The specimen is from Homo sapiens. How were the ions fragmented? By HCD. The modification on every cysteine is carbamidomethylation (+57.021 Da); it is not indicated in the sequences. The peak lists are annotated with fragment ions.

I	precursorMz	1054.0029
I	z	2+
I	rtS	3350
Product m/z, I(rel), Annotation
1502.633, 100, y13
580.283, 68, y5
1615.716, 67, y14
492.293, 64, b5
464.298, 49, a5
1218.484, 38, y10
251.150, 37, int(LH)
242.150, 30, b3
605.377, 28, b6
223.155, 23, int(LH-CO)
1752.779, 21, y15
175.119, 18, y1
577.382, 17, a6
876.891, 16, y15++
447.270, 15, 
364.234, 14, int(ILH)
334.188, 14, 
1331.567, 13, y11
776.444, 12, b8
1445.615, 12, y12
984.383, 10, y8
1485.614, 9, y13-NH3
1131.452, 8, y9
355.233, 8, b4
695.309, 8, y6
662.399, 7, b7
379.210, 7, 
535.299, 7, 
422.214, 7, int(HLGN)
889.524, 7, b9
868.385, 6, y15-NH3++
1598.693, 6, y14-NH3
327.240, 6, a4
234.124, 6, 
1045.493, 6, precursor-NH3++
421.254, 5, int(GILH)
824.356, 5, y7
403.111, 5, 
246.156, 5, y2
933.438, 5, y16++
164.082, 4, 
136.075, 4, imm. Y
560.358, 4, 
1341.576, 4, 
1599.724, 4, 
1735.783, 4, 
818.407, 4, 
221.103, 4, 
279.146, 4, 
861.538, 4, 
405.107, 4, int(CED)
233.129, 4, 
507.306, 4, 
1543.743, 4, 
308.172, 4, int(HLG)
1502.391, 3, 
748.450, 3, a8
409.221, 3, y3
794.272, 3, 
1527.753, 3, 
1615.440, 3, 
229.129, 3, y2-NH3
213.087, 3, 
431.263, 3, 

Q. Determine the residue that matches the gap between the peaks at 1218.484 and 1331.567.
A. A residue mass of 113.084, that of leucine or isoleucine (L/I), matches the observed gap of 113.083.

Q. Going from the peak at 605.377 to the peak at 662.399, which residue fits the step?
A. The peaks are 57.022 apart, matching glycine (G) with residue mass 57.021.

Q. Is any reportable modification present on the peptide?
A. None to report.

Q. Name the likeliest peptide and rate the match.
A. AGILHLGNISFCEDGNYAR - 0.99

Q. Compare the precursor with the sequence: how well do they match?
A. With a calculated m/z of 1054.0049, the error comes to -1.9 ppm.

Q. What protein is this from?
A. Unconventional myosin-If (MYO1F, O00160), residues 278 to 296.

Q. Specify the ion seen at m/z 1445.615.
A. At m/z 1445.615 the ion is y12, which denotes the last 12 residues (NISFCEDGNYAR), charge 1+.

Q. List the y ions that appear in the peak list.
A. y1, y2, y3, y5, y6, y7, y8, y9, y10, y11, y12, y13, y14, y15 and y16.